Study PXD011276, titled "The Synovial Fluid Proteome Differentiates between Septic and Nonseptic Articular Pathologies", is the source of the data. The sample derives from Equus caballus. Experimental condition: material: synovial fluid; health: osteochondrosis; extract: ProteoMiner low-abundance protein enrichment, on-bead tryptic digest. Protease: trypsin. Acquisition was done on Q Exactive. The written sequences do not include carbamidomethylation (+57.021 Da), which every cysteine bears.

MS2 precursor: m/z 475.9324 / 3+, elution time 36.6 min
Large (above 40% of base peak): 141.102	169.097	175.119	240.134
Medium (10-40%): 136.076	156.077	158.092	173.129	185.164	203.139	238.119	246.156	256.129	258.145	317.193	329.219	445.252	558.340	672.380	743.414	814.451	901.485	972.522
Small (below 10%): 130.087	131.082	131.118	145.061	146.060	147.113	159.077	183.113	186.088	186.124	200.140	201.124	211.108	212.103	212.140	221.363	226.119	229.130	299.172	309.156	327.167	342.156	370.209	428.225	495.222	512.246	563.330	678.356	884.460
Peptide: GSLVPASAANLQAAR - 99%
Modified residues: none
Molecular formula: C60H104N20O20
Calculated monoisotopic mass: 1424.7736 Da
Mass error: +1.3 ppm
Explained intensity: 77%
Bonds covered: 12 of 14
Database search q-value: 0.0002
Taxon: Equus caballus
Observed mass: 1424.775 Da
Marked peaks:
131.082: int. AS-CO
141.102: int. PA-CO
145.061: b2+
158.092: y1-NH3+
159.077: int. AS
169.097: int. PA
173.129: int. SL-CO
175.119: y1+
183.113: int. SL-H2O
186.088: int. AN
201.124: int. SL
229.130: y2-NH3+
238.119: int. PAS-H2O
240.134: b3-H2O+
246.156: y2+
256.129: int. PAS
258.145: b3+
299.172: int. ANL
317.193: y3+
327.167: int. PASA
370.209: int. AANL
428.225: y4-NH3+
445.252: y4+
512.246: int. PASAAN
558.340: y5+
672.380: y6+
743.414: y7+
814.451: y8+
884.460: y9-NH3+
901.485: y9+
972.522: y10+